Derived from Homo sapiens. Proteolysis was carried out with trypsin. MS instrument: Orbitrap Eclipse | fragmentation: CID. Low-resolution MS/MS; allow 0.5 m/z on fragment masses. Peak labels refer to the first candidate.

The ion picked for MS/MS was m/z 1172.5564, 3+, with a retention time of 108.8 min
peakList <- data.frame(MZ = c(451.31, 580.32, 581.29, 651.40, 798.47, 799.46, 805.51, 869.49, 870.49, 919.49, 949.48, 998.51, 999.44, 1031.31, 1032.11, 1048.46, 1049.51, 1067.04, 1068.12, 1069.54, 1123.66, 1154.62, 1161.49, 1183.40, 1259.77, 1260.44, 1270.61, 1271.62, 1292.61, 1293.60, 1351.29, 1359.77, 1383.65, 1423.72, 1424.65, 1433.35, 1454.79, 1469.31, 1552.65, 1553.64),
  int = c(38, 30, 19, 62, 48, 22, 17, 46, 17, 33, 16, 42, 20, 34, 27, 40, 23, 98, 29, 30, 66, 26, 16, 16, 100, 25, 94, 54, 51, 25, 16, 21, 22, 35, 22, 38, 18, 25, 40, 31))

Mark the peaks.
451.31  y1
580.32  y2
651.40  y3
798.47  y4
869.49  y5
998.51  y6
1069.54  y7
1183.40  y8
1270.61  y9
1383.65  y10
1454.79  y11
919.49  b5
1048.46  b6
1161.49  b7
1292.61  b8
1423.72  b9
1552.65  b10
805.51  b11²⁺
1031.31  b14²⁺
1067.04  b15²⁺
1123.66  b16²⁺
1259.77  b19²⁺
1359.77  b21²⁺
1433.35  b22²⁺
799.46  y4+i
870.49  y5+i
999.44  y6+i
1049.51  b6+i
1271.62  y9+i
1293.60  b8+i
1424.65  b9+i
1553.64  b10+i

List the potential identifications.
1) (+304.21)-EEQDIEIMMEGC(+57.02)EYAISNAEAFAEK(+304.21)	99%

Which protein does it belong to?
Exocyst complex component 1 (EXOC1, Q9NV70), residues 167 to 191.

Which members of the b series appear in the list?
b5, b6, b7, b8, b9, b10, b11, b14, b15, b16, b19, b21 and b22.

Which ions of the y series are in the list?
y1, y2, y3, y4, y5, y6, y7, y8, y9, y10 and y11.

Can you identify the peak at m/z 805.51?
m/z 805.51 is labelled b11²⁺, which refers to the first 11 residues (EEQDIEIMMEG), charge 2+.